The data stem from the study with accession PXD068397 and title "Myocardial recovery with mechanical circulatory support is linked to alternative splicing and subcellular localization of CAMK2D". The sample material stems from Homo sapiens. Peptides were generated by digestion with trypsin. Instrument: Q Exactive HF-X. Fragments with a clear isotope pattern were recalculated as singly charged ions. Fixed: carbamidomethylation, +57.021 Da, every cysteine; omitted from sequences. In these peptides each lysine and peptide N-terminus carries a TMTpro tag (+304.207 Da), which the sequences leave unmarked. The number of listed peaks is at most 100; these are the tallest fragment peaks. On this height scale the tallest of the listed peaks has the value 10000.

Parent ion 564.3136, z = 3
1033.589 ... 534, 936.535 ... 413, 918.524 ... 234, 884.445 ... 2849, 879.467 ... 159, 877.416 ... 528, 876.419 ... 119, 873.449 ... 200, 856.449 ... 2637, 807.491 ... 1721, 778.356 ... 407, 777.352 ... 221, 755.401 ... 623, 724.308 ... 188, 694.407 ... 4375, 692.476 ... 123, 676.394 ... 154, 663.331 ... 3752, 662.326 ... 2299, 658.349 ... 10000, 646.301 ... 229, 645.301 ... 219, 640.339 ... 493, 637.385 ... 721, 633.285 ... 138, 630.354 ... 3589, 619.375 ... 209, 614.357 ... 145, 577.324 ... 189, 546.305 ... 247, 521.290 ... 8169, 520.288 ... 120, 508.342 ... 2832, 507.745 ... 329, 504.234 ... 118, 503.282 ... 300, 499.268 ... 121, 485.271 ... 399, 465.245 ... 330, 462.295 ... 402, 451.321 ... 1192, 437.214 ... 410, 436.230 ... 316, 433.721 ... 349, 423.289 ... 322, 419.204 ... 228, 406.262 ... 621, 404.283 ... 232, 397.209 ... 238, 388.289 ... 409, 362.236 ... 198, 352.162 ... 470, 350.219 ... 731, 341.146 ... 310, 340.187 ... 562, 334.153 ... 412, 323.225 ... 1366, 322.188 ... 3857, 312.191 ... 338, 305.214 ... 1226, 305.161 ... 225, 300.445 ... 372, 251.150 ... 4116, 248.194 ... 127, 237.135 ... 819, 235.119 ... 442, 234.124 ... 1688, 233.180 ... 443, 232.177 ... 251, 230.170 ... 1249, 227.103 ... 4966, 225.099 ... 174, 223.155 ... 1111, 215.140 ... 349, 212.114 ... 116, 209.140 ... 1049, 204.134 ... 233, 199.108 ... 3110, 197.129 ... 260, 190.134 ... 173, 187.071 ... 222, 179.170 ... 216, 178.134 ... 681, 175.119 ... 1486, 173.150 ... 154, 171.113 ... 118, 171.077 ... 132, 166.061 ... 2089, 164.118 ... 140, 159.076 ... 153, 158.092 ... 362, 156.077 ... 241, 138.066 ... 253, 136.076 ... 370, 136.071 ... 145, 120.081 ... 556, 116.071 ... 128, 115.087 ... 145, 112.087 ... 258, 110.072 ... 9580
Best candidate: TDHPEIGEGK
Probability correct: 99%
Precursor mass error: +0.4 ppm
Share of listed intensity explained: 61%
Cleavages seen: 9 of 9
Taxon: Homo sapiens
Precursor neutral mass: 1689.919 Da
Peak identities:
imm H	110.072
internal-GE-CO	159.076
internal-IG	171.113
internal-GE	187.071
internal-PE-CO	199.108
internal-PE	227.103
internal-HP	235.119
tag ion	305.214
internal-PEI	340.187
internal-PEIG	397.209
b1	406.262
b5-H2O++	433.721
y1	451.321
b6++	499.268
b2-H2O	503.282
y2	508.342
b2	521.290
y3-H2O	619.375
a3	630.354
y3	637.385
b3-H2O	640.339
b3	658.349
y4-H2O	676.394
y4	694.407
b4	755.401
y5	807.491
a5	856.449
b5	884.445
y6-H2O	918.524
y6	936.535
y7	1033.589